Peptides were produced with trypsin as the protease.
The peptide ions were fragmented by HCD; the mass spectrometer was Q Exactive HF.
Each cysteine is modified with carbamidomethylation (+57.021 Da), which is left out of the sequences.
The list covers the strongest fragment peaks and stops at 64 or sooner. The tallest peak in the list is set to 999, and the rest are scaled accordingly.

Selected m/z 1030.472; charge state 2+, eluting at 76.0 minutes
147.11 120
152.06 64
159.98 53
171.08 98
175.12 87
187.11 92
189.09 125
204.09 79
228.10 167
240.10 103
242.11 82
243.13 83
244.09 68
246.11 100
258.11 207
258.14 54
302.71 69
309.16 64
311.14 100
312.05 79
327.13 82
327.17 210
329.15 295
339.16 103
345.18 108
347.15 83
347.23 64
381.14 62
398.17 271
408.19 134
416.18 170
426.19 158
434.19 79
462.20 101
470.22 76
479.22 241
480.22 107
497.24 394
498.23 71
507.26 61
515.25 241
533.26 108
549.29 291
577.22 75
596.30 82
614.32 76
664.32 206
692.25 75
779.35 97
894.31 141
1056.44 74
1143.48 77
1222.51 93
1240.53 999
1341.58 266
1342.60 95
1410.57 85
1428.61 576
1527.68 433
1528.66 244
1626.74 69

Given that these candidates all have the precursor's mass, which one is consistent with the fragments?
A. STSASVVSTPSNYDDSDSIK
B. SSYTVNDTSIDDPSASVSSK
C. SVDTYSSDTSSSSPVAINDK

The answer is A. Match counts for b and y ions: 16 for A, 1 for B and 2 for C.

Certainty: 0.99
Peak labels: 147.11 is y1 +K, 347.23 is y3 +SI, 549.29 is y5 +SD, 664.32 is y6 +D, 779.35 is y7 +D, 1056.44 is y9 +NY, 1143.48 is y10 +S, 1240.53 is y11 +P, 1341.58 is y12 +T, 1428.61 is y13 +S, 1527.68 is y14 +V, 1626.74 is y15 +V, 189.09 is b2 +ST, 347.15 is b4 +SA, 434.19 is b5 +S, 533.26 is b6 +V, 1222.51 is y11-H2O, 171.08 is b2-H2O, 258.11 is b3-H2O, 329.15 is b4-H2O, 416.18 is b5-H2O, 515.25 is b6-H2O, 614.32 is b7-H2O, 187.11 is internal SV, 228.10 is internal SAS-H2O, 246.11 is internal SAS, 345.18 is internal SASV, 462.20 is internal PSNY, 577.22 is internal PSNYD, 692.25 is internal PSNYDD